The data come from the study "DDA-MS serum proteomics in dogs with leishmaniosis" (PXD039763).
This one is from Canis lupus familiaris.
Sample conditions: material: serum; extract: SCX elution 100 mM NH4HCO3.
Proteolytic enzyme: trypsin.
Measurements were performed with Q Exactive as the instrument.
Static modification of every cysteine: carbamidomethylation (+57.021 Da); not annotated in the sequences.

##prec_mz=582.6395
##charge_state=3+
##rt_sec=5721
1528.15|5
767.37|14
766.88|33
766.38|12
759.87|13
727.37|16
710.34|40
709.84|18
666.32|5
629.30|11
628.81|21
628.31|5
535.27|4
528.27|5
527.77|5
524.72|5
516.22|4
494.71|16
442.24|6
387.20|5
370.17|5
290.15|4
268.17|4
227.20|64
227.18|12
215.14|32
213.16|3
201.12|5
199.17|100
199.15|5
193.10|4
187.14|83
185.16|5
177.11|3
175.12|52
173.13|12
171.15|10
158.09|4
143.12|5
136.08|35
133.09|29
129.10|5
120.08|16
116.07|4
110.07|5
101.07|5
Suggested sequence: LLVYSDGNRPSGVPDR picked at isotope +1
Confidence: 90%
Alternatives: n/a
Mods: none | Elemental formula: C75H121N23O25 | Monoisotopic mass: 1743.8904 Da | Cleavages seen: 9 of 15 | Measured neutral mass: 1744.897 Da (M+1 peak) | Order not fixed by the main ion series: S5-D6, G7-N8, P10-V13
Annotated peaks:
- 175.12: y1
- 710.34: y13^2
- 136.08: immonium Y
- 628.81: y12^2
- 727.37: y7
- 759.87: y14^2
- 227.18: b2
- 442.24: y8^2
- 370.17: y3-17
- 387.20: y3
- 527.77: y10^2
- 290.15: y2
- 158.09: y1-17